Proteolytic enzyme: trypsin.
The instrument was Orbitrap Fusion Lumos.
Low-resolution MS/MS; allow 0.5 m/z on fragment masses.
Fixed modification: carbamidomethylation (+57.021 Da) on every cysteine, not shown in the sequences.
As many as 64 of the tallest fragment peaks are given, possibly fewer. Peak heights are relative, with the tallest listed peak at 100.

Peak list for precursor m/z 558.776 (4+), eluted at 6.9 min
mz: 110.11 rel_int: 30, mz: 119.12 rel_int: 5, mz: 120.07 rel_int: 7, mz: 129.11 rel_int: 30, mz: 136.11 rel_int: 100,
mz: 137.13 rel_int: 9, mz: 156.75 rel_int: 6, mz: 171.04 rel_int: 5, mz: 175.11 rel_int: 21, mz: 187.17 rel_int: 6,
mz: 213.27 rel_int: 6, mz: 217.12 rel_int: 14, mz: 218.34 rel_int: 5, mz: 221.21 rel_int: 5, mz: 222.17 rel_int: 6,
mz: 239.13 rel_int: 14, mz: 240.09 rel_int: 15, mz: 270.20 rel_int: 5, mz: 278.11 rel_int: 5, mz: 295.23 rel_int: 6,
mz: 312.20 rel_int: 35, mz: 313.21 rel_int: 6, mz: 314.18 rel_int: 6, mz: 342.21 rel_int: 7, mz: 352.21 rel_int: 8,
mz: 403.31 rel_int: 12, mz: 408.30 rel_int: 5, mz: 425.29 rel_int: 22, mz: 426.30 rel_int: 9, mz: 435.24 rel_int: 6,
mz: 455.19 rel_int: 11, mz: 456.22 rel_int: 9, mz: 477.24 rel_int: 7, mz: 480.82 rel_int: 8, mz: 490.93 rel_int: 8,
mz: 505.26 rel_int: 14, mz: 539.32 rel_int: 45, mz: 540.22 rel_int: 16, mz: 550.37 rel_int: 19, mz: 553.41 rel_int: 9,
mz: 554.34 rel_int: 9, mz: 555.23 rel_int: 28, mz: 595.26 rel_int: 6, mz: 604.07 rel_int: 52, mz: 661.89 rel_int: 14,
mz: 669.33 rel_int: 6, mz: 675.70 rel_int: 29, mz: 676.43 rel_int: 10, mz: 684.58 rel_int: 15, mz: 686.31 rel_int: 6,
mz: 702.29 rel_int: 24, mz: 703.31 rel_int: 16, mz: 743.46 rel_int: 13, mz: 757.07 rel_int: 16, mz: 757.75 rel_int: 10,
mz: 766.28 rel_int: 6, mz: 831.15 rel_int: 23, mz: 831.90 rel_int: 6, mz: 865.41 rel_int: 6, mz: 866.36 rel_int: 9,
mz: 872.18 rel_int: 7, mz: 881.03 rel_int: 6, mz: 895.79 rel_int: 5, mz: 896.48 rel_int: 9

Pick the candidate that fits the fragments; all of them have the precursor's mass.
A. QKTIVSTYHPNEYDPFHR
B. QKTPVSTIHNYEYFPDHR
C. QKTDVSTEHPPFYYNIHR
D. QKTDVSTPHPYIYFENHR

C. Count the b and y ions that match: 10 for A, 10 for B, 19 for C and 16 for D.

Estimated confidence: 99%
Marked peaks:
Y immonium	136.11
y9 2+	604.07
y4	539.32
y2	312.20
H immonium	110.11
b2 2+	129.11
b5-NH3 or y8 2+	555.23
y5	702.29
y13 2+	831.15
y3	425.29
y1	175.11
b13-H2O 2+	757.07
y4 iso1	540.22
b2-NH3	240.09
b12 2+	684.58
b2-H2O	239.13
b7-NH3	743.46
b4-H2O	455.19
y3 iso1	426.30
b10-H2O 2+	553.41
F immonium	120.07
y6	865.41
y2 2+	156.75
y2-NH3	295.23
y3 2+	213.27
y3-NH3	408.30
y4 2+	270.20